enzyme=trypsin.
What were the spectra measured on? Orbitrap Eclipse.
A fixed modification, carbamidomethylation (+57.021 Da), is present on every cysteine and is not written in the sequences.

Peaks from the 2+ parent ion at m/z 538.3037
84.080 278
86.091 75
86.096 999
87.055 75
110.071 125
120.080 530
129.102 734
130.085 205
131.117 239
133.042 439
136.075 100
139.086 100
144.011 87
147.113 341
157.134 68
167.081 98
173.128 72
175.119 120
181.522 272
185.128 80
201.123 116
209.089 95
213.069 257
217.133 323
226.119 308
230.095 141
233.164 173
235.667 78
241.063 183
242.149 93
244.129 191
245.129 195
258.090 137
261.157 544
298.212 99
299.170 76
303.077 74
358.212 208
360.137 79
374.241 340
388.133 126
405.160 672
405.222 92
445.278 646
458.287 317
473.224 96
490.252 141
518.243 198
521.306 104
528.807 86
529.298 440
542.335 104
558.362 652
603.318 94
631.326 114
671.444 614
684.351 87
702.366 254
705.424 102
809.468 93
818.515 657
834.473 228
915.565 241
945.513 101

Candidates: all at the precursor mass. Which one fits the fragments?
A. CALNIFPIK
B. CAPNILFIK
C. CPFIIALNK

Answer: C

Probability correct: 99%
Interpreted peaks: y(1) (147.113), y(2) (261.157), y(3) (374.241), y(4) (445.278), y(5) (558.362), y(6) (671.444), y(7) (818.515), y(8) (915.565), y(8)^2+ (458.287), b(2) (258.090), b(3) (405.160), b(4) (518.243), b(5) (631.326), b(6) (702.366), y(1)-H2O (129.102), y(1)-NH3 (130.085), y(2)-NH3 (244.129), b(6)-H2O (684.351), a(1) (133.042), a(2) (230.095), a(4) (490.252), precursor-H2O^2+ (529.298), internal IA-CO (157.134), internal IA (185.128), internal PF-CO (217.133), internal PF (245.129), internal IIA (298.212), internal ALN (299.170), internal PFI (358.212), internal PFIIA (542.335), imm. K-NH3 (84.080), imm. L/I (86.096), imm. N (87.055), imm. F (120.080)